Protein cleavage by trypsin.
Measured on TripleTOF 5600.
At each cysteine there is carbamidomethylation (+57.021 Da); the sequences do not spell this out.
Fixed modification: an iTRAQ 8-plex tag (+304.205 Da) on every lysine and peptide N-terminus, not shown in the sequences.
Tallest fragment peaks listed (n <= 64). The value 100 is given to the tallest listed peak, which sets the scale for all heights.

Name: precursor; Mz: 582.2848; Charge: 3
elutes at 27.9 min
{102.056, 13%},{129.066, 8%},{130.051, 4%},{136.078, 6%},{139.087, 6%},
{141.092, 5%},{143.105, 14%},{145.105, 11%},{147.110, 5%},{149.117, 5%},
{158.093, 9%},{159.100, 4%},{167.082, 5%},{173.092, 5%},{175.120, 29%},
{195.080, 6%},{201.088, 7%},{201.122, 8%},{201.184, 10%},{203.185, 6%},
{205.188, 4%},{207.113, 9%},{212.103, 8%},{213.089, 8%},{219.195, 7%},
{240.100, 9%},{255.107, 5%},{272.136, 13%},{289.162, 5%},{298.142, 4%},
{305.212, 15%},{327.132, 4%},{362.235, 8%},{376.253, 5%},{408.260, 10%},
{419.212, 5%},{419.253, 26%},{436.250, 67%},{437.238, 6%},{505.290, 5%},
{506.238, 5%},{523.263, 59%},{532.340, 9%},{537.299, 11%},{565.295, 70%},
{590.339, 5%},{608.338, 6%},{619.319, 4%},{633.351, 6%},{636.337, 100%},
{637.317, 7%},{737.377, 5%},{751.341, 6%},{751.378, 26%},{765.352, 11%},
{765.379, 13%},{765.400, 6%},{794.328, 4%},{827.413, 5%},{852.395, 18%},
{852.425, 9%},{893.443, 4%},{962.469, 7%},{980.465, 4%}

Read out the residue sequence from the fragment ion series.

The 3+ precursor ion, m/z 582.2848, has neutral mass 1743.833 Da.

y series read C-terminus first; origin at water plus a proton (19.018):
y1 175.120: +156.102 = R
y2 289.162: +114.042 = N
y4 523.263: +234.101 = maybe A + Y, or F + S, or H + P; order not shown
y6 751.378: +228.115 = maybe D + L/I, or E + V; order not shown
y7 852.425: +101.047 = T
y8 980.465: +128.040 = Q
Intact peptide (MH+) less the final y ion: 764.37 = a stretch of undetermined residues

b fragments, read from the N-terminus, starting with one proton (1.007):
b1 436.250: +435.243 = M with the terminal +304.21
b2 565.295: +129.045 = E
b3 636.337: +71.042 = A
b4 765.379: +129.042 = E
b5 893.443: +128.064 = Q

Putting the steps together: MEAEQT[gap 228.115][gap 234.101]NR. This is not a full sequence.

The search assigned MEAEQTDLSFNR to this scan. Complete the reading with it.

228.115 Da is DL, whose residues add up to 228.111.
234.101 Da is SF, whose residues add up to 234.100.
Total: 1743.840 Da calculated, 1743.833 Da from the precursor.

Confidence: 0.99
Matched peaks:
imm. E: 102.06
y(1)-NH3: 158.09
int EA-CO: 173.09
y(1): 175.12
int EA: 201.09
int LS: 201.12
y(2)-NH3: 272.14
y(2): 289.16
whole tag: 305.21
a(1): 408.26
y(3)-NH3: 419.21
b(1): 436.25
y(4)-NH3: 506.24
y(4): 523.26
a(2): 537.30
b(2): 565.30
a(3): 608.34
y(5)-NH3: 619.32
b(3): 636.34
y(6): 751.38
b(4): 765.38
y(7): 852.43
b(5): 893.44
y(8)-H2O: 962.47
y(8): 980.47